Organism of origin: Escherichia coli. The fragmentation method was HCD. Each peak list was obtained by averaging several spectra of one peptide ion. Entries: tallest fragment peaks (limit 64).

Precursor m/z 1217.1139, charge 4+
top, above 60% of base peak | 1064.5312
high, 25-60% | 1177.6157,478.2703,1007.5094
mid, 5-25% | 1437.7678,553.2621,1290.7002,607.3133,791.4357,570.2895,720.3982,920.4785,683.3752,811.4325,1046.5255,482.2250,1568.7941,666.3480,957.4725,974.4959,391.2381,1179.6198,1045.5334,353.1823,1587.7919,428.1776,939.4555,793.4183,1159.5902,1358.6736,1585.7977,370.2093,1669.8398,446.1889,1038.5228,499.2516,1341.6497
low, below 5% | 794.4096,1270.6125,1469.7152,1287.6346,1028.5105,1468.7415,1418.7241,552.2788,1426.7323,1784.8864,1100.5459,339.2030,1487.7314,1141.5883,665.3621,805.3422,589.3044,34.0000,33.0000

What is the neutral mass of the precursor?
That works out to 4864.426 Da: (m/z − 1.00728) × 4.

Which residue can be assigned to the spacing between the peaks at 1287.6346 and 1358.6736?
The step is 71.0390; alanine (A) has residue mass 71.0371 and matches it.

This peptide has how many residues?
Its length is 43 residues.

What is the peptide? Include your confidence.
QIQEALQYANQAQVTKPQIQQTQDVTQDTMFLLGSEALESMIK
Reliability: confident, 99%
Also possible: nothing close

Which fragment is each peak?
- 391.2381: y3
- 478.2703: y4
- 607.3133: y5
- 720.3982: y6
- 791.4357: y7
- 920.4785: y8
- 1007.5094: y9
- 1064.5312: y10
- 1177.6157: y11
- 1290.7002: y12
- 1437.7678: y13
- 1784.8864: y16
- 370.2093: b3
- 499.2516: b4
- 570.2895: b5
- 683.3752: b6
- 811.4325: b7
- 974.4959: b8
- 1045.5334: b9
- 1287.6346: b11
- 1358.6736: b12
- 1585.7977: b14
- 1426.7323: b25++
- 1046.5255: y10-H2O
- 353.1823: b3-NH3
- 482.2250: b4-NH3
- 552.2788: b5-H2O
- 553.2621: b5-NH3
- 665.3621: b6-H2O
- 666.3480: b6-NH3
- 793.4183: b7-H2O
- 794.4096: b7-NH3
- 957.4725: b8-NH3
- 1028.5105: b9-NH3
- 1270.6125: b11-NH3
- 1341.6497: b12-NH3
- 1469.7152: b13-NH3
- 339.2030: internal PQI
- 446.1889: internal TQDT

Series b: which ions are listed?
b3, b4, b5, b6, b7, b8, b9, b11, b12, b14 and b25.

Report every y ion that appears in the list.
y3, y4, y5, y6, y7, y8, y9, y10, y11, y12, y13 and y16.